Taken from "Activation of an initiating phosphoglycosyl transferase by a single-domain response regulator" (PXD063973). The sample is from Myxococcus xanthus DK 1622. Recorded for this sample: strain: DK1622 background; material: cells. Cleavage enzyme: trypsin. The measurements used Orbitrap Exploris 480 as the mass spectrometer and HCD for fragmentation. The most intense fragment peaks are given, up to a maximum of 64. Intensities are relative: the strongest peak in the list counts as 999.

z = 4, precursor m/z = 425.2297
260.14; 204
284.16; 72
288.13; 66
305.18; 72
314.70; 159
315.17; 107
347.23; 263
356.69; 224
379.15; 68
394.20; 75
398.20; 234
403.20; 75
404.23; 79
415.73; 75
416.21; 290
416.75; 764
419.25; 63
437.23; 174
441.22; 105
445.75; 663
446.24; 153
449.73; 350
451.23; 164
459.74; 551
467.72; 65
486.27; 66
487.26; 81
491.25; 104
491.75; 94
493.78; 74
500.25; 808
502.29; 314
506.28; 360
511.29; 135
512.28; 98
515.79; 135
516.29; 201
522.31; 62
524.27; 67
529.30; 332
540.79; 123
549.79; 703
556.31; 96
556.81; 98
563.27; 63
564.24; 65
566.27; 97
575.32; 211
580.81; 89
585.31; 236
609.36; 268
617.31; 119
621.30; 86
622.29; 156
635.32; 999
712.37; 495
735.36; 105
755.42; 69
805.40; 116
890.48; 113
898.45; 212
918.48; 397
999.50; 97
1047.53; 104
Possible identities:
#1 TLSNLAVTWHNEGKK: 99%
Molecular formula: C75H120N22O23; Monoisotopic mass: 1696.8897 Da; Precursor error: +0.0 ppm; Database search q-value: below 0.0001; Species: Myxococcus xanthus; Observed mass: 1696.890 Da
Ion assignments:
m/z 284.16: b3-H2O
m/z 315.17: int(LSN)
m/z 356.69: y6++
m/z 398.20: b4-H2O
m/z 416.21: b4
m/z 449.73: y7++
m/z 491.25: y8-H2O++
m/z 500.25: y8++
m/z 511.29: b5-H2O
m/z 512.28: b5-NH3
m/z 524.27: int(VTWH)
m/z 529.30: b5
m/z 540.79: y9-H2O++
m/z 549.79: y9++
m/z 575.32: y5
m/z 585.31: y10++
m/z 712.37: y6
m/z 898.45: y7
m/z 999.50: y8